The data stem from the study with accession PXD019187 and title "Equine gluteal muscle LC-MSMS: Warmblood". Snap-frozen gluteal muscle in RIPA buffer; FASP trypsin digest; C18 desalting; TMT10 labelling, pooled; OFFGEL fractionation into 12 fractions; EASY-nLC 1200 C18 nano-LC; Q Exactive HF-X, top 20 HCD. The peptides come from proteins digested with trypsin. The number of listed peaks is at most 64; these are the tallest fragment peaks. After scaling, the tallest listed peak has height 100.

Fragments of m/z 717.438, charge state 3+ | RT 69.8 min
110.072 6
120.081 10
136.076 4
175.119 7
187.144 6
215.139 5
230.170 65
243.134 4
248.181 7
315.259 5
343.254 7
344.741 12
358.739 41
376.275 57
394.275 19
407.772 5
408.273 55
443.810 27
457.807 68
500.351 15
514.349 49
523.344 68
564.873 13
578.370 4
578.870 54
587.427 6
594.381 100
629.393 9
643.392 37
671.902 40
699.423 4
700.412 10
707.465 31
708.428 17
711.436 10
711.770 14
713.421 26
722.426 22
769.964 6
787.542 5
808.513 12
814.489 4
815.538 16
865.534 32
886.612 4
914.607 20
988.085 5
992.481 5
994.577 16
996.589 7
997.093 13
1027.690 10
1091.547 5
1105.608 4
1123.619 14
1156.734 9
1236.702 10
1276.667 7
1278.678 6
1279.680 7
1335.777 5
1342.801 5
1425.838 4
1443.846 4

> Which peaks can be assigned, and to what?
120.081 is Imm-F | 187.144 is int. TI-CO | 215.139 is int. TI | 230.170 is whole tag | 243.134 is int. LE | 358.739 is b2++ | 376.275 is y1 | 408.273 is b3++ | 457.807 is b4++ | 514.349 is b5++ | 523.344 is y2 | 578.870 is b6++ | 587.427 is b1 | 594.381 is y3 | 643.392 is b7++ | 671.902 is b8++ | 707.465 is y4 | 711.436 is prec-H2O+++ | 711.770 is prec-NH3+++ | 713.421 is b9-H2O++ | 722.426 is b9++ | 769.964 is b10-H2O++ | 787.542 is a3 | 808.513 is y5 | 814.489 is b11++ | 815.538 is b3 | 865.534 is y6 | 886.612 is a4 | 914.607 is b4 | 994.577 is y7 | 1027.690 is b5 | 1105.608 is y8-H2O | 1123.619 is y8 | 1156.734 is b6 | 1236.702 is y9 | 1335.777 is y10 | 1342.801 is b8 | 1425.838 is b9-H2O | 1443.846 is b9

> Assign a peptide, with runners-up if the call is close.
- (+229.16)-K(+229.16)EVVLEEGTIAFK(+229.16) - 0.99

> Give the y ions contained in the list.
y1, y2, y3, y4, y5, y6, y7, y8, y9 and y10.

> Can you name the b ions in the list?
b1, b2, b3, b4, b5, b6, b7, b8, b9 and b11.

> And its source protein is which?
Platelet glycoprotein 4 (CD36, F6U904), residues 45 to 57.

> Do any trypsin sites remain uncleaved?
1, C-terminal to K1.